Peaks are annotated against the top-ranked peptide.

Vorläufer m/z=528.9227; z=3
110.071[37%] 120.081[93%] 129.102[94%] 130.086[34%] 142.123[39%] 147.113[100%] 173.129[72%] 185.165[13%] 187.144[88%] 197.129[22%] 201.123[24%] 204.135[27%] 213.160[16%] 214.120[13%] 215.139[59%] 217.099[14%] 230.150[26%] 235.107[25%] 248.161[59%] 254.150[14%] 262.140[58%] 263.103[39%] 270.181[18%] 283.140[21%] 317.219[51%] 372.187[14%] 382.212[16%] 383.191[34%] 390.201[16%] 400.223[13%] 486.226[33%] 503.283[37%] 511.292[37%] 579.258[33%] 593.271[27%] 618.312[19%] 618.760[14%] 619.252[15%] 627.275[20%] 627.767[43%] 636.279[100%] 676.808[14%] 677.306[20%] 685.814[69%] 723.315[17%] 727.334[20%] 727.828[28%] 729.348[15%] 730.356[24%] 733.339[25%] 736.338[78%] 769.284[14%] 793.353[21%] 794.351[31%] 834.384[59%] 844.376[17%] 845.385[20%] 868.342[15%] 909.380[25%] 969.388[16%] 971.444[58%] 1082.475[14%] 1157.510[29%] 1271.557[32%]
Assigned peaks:
147.113 y1
262.140 y2
390.201 y3
503.283 y4
618.312 y5
733.339 y6
834.384 y7
971.444 y8
486.226 y8++
1157.510 y10
579.258 y10++
1271.557 y11
636.279 y11++
685.814 y12++
736.338 y13++
215.139 b2
1082.475 b10
129.102 y1-H2O
130.086 y1-NH3
372.187 y3-H2O
627.275 y11-H2O++
627.767 y11-NH3++
676.808 y12-H2O++
677.306 y12-NH3++
727.334 y13-H2O++
727.828 y13-NH3++
197.129 b2-H2O
187.144 a2
173.129 TV-CO internal
201.123 TV internal
214.120 VN internal
110.071 immonium H
Candidate peptides:
1. ITVNGEHTDDLQDK (very high, 99%)
Theoretical neutral mass: 1583.7427 Da | Mass error: +2.2 ppm | Matched intensity: 62% | Bonds covered: 12 of 13 | Protein: Gamma-interferon-inducible lysosomal thiol reductase (ifi30, Q5XJN2) | Position in protein: 207-220 | Measured neutral mass: 1583.746 Da | Specificity: one end was not made by the enzyme

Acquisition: The material is from Danio rerio. Conditions of this sample: material: gut; genotype: wild type. enzyme=trypsin. MS/MS on Orbitrap Exploris 480, fragmentation by HCD.